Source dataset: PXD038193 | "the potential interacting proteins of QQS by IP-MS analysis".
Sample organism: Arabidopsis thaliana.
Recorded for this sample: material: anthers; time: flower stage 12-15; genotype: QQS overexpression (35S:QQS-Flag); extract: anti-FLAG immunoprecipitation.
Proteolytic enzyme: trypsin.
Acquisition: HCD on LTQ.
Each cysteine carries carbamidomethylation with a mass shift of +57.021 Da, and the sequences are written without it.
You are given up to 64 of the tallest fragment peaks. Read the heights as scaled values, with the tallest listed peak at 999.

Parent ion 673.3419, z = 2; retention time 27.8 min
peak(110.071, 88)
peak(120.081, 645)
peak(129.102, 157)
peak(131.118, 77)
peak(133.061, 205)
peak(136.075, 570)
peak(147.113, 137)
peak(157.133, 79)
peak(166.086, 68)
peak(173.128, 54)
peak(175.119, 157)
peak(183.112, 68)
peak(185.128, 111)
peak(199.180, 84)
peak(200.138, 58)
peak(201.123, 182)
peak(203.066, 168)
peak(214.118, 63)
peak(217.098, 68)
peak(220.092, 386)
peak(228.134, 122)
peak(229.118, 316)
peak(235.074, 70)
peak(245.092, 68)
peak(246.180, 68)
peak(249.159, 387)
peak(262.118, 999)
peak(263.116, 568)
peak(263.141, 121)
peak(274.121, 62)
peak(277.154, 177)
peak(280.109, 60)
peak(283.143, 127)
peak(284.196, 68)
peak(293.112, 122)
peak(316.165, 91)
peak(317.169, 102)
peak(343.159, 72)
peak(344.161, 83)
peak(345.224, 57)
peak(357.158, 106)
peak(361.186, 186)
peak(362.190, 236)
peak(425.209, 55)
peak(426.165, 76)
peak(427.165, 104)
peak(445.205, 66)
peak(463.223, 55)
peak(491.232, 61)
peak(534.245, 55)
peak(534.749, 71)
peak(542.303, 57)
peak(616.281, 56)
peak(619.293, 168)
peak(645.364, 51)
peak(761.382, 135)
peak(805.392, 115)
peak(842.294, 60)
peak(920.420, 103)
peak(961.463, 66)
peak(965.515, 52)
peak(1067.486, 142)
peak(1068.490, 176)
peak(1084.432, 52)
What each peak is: 133.061 y1 | 220.092 y2 | 761.382 y7 | 228.134 b2 | 343.159 b3 | 203.066 y2-NH3 | 200.138 a2 | 120.081 imm. F
Candidates:
  LNDNKPPFSISN: 70%